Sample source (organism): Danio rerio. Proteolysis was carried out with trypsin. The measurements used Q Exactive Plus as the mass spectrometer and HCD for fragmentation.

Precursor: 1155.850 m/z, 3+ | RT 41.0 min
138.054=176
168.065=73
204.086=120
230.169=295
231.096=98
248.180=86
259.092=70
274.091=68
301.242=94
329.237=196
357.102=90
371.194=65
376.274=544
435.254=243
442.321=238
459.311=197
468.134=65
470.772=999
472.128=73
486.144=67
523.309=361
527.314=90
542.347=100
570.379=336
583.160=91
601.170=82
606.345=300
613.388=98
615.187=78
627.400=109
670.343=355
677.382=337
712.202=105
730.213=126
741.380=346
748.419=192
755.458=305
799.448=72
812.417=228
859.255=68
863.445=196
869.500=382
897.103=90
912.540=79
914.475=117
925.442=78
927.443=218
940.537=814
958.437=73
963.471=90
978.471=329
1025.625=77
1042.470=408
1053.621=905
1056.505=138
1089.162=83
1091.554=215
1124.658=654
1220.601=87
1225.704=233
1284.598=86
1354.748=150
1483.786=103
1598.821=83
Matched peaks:
mz,ion
376.274,y1
523.309,y2
670.343,y3
741.380,y4
371.194,y4++
812.417,y5
927.443,y6
1042.470,y7
1284.598,y9
329.237,b1
442.321,b2
570.379,b3
627.400,b4
755.458,b5
869.500,b6
940.537,b7
1053.621,b8
1124.658,b9
1225.704,b10
1354.748,b11
1483.786,b12
1598.821,b13
459.311,y2-CH4SO
606.345,y3-CH4SO
677.382,y4-CH4SO
748.419,y5-CH4SO
863.445,y6-CH4SO
978.471,y7-CH4SO
1091.554,y8-CH4SO
1220.601,y9-CH4SO
301.242,a1
912.540,a7
1025.625,a8
231.096,internal TE
259.092,internal EE
230.169,cleaved tag
Putative IDs:
#1 (tmt)-VLQGQNALATEEDGS(ph)DDEELDDAAM(ox)M(ox)K(tmt) [0.99]
Mods: a TMT 6/10/11-plex tag on the N-terminus, phosphorylation on S15, oxidation on M25, oxidation on M26 and a TMT 6/10/11-plex tag on K27
Formula: C132[13C]8H228N33[15N]2O60PS2
Bonds covered: 21 of 26
From protein: Myb-binding protein 1A-like protein (mybbp1a, Q6DRL5)
Observed mass: 3464.528 Da
Residues whose order the peaks leave open: G14-E18, E19-L20